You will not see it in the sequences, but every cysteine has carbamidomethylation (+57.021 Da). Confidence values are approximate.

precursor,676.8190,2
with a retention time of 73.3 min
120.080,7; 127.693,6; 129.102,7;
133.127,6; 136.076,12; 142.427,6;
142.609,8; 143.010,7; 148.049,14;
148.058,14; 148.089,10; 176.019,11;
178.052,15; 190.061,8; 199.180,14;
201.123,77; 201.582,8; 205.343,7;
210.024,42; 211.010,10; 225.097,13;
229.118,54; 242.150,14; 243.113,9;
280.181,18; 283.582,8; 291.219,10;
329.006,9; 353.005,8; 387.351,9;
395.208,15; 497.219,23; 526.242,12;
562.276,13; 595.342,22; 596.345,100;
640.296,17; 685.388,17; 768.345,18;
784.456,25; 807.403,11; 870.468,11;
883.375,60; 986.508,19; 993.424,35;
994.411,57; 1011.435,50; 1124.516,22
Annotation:
y1-H2O+ 133.127
a2+ 201.123
b2+ 229.118
int IQ 242.150
y2+ 280.181
y3+ 395.208
y8-H2O++ 497.219
y4+ 526.242
y5+ 640.296
y6+ 768.345
y7+ 883.375
y8-H2O+ 993.424
y8-NH3+ 994.411
y8+ 1011.435
y9+ 1124.516
Call: DLIQDQNMDEK(+4.03) (99%)
Modified residues: a SILAC label on K11
Molecular formula: C54H85[2H]4N15O23S
Precursor error: +0.5 ppm
Bonds covered: 8 of 10
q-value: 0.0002
Organism: Homo sapiens
Measured neutral mass: 1351.623 Da
Order taken from the database: D1-L2, E10-K11

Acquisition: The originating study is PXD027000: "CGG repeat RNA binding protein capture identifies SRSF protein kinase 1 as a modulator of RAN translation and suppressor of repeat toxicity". The sample was prepared from Homo sapiens. Conditions of this sample: strain: HEK293T; material: cells; extract: FLAG pull-down of PP7-tagged RNA. Peptides were generated by digestion with trypsin. Recorded with HCD fragmentation (instrument: Orbitrap Fusion).